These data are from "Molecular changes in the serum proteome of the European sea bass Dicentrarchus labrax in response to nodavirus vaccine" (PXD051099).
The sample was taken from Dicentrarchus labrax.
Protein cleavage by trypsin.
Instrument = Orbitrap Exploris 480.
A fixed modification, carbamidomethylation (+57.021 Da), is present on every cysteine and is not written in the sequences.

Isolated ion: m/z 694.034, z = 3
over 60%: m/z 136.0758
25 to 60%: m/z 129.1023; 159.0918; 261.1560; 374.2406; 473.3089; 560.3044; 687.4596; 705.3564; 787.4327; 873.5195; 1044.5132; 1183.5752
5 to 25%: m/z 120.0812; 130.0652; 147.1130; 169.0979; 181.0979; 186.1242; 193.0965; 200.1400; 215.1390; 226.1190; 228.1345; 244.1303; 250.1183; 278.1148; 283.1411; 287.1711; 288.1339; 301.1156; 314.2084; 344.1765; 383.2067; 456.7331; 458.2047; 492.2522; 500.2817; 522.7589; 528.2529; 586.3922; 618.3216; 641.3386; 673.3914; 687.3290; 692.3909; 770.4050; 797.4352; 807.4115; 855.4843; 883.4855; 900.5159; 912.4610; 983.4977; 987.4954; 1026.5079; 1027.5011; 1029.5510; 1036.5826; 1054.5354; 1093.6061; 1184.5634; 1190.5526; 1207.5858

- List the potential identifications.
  {"KGTPSFSPANGYWTIVLNK": "firm"}

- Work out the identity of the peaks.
  y(1)	147.1130
y(2)	261.1560
y(3)	374.2406
y(4)	473.3089
y(5)	586.3922
y(7)	873.5195
y(8)	1036.5826
y(9)	1093.6061
b(2)	186.1242
b(3)	287.1711
b(6)	618.3216
b(7)	705.3564
b(10)	987.4954
b(11)	1044.5132
b(11)++	522.7589
b(12)	1207.5858
y(1)-H2O	129.1023
y(2)-NH3	244.1303
b(2)-NH3	169.0979
b(7)-H2O++	344.1765
b(11)-H2O	1026.5079
b(12)-NH3	1190.5526
internal-LN-CO	200.1400
internal-TI	215.1390
internal-LN	228.1345
internal-PAN	283.1411
internal-WT	288.1339
internal-TIV	314.2084
F immonium	120.0812
Y immonium	136.0758
W immonium	159.0918

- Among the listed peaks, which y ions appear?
  y1, y2, y3, y4, y5, y7, y8 and y9.